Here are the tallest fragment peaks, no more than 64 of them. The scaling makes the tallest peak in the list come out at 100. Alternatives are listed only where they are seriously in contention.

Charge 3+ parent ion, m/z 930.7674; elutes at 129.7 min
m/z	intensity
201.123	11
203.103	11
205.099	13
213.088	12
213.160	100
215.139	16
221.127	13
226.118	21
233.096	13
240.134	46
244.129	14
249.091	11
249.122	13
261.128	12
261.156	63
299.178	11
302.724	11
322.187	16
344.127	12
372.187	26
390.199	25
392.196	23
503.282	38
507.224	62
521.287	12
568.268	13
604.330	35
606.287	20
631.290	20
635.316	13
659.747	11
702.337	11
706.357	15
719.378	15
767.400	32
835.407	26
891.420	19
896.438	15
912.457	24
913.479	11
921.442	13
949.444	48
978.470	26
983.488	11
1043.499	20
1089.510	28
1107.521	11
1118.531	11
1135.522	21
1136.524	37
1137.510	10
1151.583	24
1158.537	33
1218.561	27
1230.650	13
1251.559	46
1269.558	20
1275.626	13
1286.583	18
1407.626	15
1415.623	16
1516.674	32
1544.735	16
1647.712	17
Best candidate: AIHAQNAENWTFGVDGTSGDLVDMNK
Match probability: 0.99
PTMs: none
Molecular formula: C119H180N34O42S
Monoisotopic mass: 2789.2715 Da
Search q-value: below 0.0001
Species: Caenorhabditis elegans
Neutral mass: 2789.280 Da
Order not shown by the fragments: A1-H3, A4-Q5, T11-F12, G13-V14, G16-T17, G19-D20, N25-K26
Assignments:
  213.16 int. LV
  221.13 int. TF-CO
  244.13 y2-NH3
  249.12 int. TF
  261.16 y2
  322.19 b3
  392.20 y3
  503.28 b5-H2O
  507.22 y4
  521.29 b5
  568.27 b10^2
  606.29 y5
  635.32 b6
  702.34 y6-NH3
  706.36 b7
  719.38 y6
  835.41 b8
  891.42 y8
  949.44 b9
  978.47 y9
  1118.53 y11-H2O
  1135.52 b10
  1136.52 y11
  1218.56 b11-H2O
  1251.56 y12
  1407.63 y14

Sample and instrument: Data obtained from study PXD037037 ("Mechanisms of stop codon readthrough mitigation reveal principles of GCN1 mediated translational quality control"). The study's record names Caenorhabditis elegans and Homo sapiens. Proteins were digested with trypsin. Fragment spectra were generated by HCD and measured on Q Exactive HF.